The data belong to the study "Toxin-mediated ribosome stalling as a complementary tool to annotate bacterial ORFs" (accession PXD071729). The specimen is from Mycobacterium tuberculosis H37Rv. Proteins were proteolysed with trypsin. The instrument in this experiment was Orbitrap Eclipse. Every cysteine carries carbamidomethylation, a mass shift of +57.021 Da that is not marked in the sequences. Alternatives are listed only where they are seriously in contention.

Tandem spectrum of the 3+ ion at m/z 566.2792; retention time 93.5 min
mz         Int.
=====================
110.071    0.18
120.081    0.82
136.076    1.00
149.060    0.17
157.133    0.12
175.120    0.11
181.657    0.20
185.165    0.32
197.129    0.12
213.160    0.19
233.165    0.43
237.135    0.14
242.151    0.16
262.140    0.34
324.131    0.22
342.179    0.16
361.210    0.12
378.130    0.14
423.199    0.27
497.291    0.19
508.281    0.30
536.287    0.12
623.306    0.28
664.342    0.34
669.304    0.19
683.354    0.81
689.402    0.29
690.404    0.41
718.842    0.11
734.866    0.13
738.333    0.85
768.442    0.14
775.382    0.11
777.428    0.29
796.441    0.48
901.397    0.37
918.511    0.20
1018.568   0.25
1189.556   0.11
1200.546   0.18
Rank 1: FIVHADIYDDFVDK
How sure: very high
Formula: C80H113N17O24 | Explained intensity: 74% | Backbone bonds with an ion: 11 of 13 | Taxon: Mycobacterium tuberculosis | Order not fixed by the main ion series: A5-D6, D13-K14
Peak labels: imm Y = 136.08; y6 = 738.33; imm F = 120.08; b6 = 683.35; b7 = 796.44; a2 = 233.17; y7 = 901.40; y2 = 262.14; int. IV-CO = 185.17; y4 = 508.28; y5 = 623.31; int. VHAD = 423.20; int. HAD = 324.13; b4 = 497.29; y11^2 = 669.30; int. IV = 213.16; y10 = 1200.55; imm H = 110.07; b6^2 = 342.18; int. VH = 237.14; int. DDF = 378.13; a7 = 768.44; y3 = 361.21; y12^2 = 718.84; y13^2 = 775.38; b10 = 1189.56